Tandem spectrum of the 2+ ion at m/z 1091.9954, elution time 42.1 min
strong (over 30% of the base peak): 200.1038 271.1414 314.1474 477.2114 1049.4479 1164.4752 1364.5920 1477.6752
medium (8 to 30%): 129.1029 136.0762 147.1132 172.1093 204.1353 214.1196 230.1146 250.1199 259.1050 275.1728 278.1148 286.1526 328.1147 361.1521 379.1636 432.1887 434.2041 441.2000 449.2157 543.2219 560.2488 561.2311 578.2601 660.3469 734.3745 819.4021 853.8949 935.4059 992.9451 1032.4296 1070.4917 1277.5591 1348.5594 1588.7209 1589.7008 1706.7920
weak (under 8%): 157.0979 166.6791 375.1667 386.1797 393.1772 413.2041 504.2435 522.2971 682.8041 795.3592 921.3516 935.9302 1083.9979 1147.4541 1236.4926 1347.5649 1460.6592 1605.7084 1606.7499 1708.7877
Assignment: (+43.01)-GVNYTQLSIDNC(+57.02)DRNDAGK
Reliability: 0.99
Calculated mass: 2181.9709 Da
Mass error: +2.4 ppm
Intensity explained: 79%
Bond coverage: 15 of 18
Protein match: Titin (TTN, Q8WZ42)
Protein positions: 25001-25019
Observed mass: 2181.976 Da
Order not fixed by the main ion series: G1-V2, C12-D13, N15-D16
Peak annotations: 129.1029 [y1-18], 136.0762 [imm Y], 147.1132 [y1], 172.1093 [a2], 200.1038 [b2], 204.1353 [y2], 214.1196 [int VN], 230.1146 [int TQ], 250.1199 [int NY-28], 275.1728 [y3], 278.1148 [int NY], 286.1526 [a3], 314.1474 [b3], 361.1521 [int NYT-18], 375.1667 [int YTQ-18], 379.1636 [int NYT], 386.1797 [int DRN], 393.1772 [int YTQ], 449.2157 [a4], 477.2114 [b4], 504.2435 [y5], 560.2488 [b5-18], 561.2311 [b5-17], 578.2601 [b5], 660.3469 [y6], 682.8041 [y12^2], 819.4021 [b7], 853.8949 [y15^2], 935.4059 [y8], 1032.4296 [y9-17], 1049.4479 [y9], 1147.4541 [y10-17], 1164.4752 [y10], 1277.5591 [y11], 1347.5649 [y12-17], 1348.5594 [y12-17 iso1], 1364.5920 [y12], 1460.6592 [y13-17], 1477.6752 [y13], 1588.7209 [y14-17], 1706.7920 [y15]

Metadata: The sample was prepared from Homo sapiens. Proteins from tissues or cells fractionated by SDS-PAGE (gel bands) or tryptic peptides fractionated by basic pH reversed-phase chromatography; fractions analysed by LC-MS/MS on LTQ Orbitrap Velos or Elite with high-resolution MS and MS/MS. Peptides were produced with trypsin as the protease. Fragmented by HCD.